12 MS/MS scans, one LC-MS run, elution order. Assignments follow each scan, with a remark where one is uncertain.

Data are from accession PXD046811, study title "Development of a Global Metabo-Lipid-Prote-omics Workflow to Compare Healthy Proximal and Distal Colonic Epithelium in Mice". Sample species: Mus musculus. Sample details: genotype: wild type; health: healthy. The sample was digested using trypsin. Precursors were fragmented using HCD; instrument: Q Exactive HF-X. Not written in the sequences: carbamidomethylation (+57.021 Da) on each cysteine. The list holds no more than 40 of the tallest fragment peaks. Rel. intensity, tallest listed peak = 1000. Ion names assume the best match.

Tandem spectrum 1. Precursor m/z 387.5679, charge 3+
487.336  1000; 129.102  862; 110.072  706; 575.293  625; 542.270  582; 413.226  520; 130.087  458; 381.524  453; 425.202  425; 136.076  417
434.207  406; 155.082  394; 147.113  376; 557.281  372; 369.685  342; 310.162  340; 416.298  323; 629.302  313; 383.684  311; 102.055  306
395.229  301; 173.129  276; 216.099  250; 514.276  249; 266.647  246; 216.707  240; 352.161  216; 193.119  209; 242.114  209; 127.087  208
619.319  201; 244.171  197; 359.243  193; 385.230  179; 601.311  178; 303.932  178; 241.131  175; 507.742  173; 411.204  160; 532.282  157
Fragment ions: 416.298 y3 +LKR | 487.336 y4 +A | 244.171 y4^2+ | 575.293 b5 | 557.281 b5-18
Top hit: VDNFVVALKR (30%)

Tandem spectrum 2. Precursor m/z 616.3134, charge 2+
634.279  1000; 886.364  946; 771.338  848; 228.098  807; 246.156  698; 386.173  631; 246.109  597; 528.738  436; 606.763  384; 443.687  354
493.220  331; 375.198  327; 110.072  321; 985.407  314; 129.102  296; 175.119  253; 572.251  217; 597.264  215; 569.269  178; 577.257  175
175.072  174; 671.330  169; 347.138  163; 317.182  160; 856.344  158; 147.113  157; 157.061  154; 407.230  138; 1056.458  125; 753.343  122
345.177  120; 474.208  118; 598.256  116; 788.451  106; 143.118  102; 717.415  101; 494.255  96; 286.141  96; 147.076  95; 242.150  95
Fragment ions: none
Top hit: unassigned

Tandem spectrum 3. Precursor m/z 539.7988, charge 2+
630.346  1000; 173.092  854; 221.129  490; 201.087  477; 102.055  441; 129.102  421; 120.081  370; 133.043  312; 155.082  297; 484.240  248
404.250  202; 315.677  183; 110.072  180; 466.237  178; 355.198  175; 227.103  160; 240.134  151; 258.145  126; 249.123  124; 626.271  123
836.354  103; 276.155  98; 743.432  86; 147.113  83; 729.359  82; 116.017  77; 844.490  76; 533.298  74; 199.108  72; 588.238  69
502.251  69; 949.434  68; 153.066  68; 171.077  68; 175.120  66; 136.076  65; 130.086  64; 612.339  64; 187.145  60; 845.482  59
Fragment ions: none
Top hit: unknown

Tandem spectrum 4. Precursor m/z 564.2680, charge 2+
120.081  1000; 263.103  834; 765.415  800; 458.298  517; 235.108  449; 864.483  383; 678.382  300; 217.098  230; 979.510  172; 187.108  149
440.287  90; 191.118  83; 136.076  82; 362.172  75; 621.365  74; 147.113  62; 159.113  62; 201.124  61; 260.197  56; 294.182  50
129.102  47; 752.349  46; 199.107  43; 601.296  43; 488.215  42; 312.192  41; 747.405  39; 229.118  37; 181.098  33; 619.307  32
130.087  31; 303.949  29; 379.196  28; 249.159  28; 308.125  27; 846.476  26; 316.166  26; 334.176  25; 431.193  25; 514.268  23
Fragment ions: none
Top hit: unassigned

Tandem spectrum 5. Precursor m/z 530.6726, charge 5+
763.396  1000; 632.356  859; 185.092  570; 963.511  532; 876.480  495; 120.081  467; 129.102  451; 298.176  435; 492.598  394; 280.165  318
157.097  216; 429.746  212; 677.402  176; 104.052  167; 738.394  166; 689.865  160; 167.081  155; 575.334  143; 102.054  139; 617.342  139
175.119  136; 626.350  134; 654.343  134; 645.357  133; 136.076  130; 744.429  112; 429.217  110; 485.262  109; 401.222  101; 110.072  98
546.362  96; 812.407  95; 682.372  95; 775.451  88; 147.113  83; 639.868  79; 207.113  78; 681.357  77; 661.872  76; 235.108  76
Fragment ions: 147.113 y1 +K | 617.342 y5 | 429.746 y8^2+ +AAV | 129.102 y1-18 | 485.262 y9-18^2+ | 102.054 imm. E | 104.052 imm. M | 110.072 imm. H | 120.081 imm. F | 136.076 imm. Y
Top hit: LKTEGNEQMKLENFEAAVHLYGK (60%)

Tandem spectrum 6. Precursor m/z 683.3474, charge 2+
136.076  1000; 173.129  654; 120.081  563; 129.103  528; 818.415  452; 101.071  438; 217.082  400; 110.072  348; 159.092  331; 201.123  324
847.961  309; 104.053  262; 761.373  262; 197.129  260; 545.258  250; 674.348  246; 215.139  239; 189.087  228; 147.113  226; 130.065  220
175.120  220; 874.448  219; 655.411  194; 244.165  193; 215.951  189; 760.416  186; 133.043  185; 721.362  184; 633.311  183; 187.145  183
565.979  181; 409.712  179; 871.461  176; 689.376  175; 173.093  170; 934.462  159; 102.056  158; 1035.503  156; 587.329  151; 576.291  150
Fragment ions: 175.120 y1 +R | 576.291 y4 +WQS | 633.311 y5 +G | 761.373 y6 +Q | 874.448 y7 +L | 674.348 parent-18^2+ | 101.071 imm. Q | 136.076 imm. Y | 159.092 imm. W
Top hit: YTNLLQGWQSR (99%)
Modifications: none
Chemical formula: C61H92N18O18
Calculated mass: 1364.6837 Da
Precursor error: -2.5 ppm

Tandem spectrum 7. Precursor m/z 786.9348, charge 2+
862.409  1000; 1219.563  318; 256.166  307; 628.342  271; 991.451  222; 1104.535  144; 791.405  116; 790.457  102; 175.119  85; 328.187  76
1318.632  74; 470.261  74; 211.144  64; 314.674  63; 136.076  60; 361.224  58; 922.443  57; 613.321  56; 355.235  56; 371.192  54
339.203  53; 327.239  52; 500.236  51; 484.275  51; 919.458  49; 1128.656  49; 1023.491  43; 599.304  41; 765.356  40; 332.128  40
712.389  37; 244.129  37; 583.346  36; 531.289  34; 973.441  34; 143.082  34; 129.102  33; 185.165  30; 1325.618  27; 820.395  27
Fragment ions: none
Top hit: unknown
Seems to contain ions of: AALVDLEPGTMDSVR (2+), giving 143.082 b2 | 175.119 y1 | 256.166 b3 | 355.235 b4 | 470.261 b5 | 583.346 b6 | 712.389 b7 | 765.356 y7 | 862.409 y8 | 991.451 y9 | 1104.535 y10 | 1219.563 y11 | 1318.632 y12

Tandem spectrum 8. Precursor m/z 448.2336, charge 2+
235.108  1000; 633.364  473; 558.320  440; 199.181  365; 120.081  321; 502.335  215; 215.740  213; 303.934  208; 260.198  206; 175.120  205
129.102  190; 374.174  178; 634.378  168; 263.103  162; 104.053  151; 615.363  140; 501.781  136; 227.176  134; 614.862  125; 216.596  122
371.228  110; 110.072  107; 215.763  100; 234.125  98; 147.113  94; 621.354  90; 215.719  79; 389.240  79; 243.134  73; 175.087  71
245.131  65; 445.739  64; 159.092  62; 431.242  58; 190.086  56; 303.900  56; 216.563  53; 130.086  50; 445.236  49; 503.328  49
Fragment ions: 147.113 y1 +K | 260.198 y2 +L | 389.240 y3 +E | 633.364 y5 +ML | 263.103 b2 +DF | 129.102 y1-18 | 130.086 y1-17 | 371.228 y3-18 | 235.108 a2 | 243.134 int. LE | 245.131 int. ML | 374.174 int. MLE | 104.053 imm. M | 120.081 imm. F
Top hit: DFMLELK (55%)

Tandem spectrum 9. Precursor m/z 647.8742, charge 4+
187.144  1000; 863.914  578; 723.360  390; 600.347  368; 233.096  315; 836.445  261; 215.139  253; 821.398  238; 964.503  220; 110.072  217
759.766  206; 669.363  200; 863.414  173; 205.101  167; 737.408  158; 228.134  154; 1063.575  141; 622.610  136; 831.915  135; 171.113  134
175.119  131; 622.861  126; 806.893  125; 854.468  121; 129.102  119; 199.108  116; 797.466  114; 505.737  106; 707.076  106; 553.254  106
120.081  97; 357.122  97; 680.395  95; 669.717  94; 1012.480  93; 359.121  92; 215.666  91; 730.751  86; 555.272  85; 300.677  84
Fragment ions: 175.119 y1 +R | 600.347 y6 | 300.677 y6^2+ | 737.408 y7 +H | 680.395 y13^2+ | 854.468 y16^2+ +PHN | 707.076 y20^3+ | 730.751 y21^3+ +A | 759.766 y22^3+ +S | 797.466 y23^3+ +L | 622.610 y24^4+ +P | 199.108 b2 +TP | 622.861 y12-18^2+ | 171.113 a2 | 228.134 int. GVA | 110.072 imm. H
Top hit: TPLSALGLKPHNPADILLHPTGVAR (90%)
Modifications: none
Chemical formula: C117H194N34O32
Calculated mass: 2587.4598 Da
Precursor error: +3.0 ppm

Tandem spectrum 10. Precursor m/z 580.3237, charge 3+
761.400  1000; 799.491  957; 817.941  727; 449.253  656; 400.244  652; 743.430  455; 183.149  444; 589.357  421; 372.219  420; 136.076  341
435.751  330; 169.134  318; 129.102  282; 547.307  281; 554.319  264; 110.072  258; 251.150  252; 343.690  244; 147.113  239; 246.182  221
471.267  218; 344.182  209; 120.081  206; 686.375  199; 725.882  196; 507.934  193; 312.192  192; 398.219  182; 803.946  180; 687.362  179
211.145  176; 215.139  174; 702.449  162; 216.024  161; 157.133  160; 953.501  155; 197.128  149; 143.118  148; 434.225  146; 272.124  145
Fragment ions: none
Top hit: no confident match

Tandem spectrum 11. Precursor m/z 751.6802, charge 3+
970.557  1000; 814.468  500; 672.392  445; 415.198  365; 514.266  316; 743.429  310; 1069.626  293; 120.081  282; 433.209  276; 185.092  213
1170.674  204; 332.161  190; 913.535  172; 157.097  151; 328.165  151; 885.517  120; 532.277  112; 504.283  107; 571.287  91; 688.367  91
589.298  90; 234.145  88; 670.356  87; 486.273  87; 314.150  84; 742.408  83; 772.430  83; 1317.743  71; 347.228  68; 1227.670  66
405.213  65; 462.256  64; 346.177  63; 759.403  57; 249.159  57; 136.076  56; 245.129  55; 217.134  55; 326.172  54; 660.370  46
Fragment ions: none
Top hit: no peptide assigned
Seems to contain ions of: SPFTVGVAAPLDLSK (2+), giving 185.092 b2 | 234.145 y2 | 332.161 b3 | 347.228 y3 | 433.209 b4 | 462.256 y4 | 532.277 b5 | 589.298 b6 | 672.392 y6 | 688.367 b7 | 743.429 y7 | 759.403 b8 | 814.468 y8 | 913.535 y9 | 970.557 y10 | 1069.626 y11 | 1170.674 y12 | 1317.743 y13

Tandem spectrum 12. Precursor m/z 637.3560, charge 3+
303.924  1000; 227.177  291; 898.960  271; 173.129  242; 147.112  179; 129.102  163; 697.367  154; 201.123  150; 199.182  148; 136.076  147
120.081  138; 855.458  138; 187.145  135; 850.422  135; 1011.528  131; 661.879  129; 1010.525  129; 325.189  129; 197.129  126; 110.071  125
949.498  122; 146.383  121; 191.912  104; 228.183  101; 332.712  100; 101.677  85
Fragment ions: none
Top hit: unidentified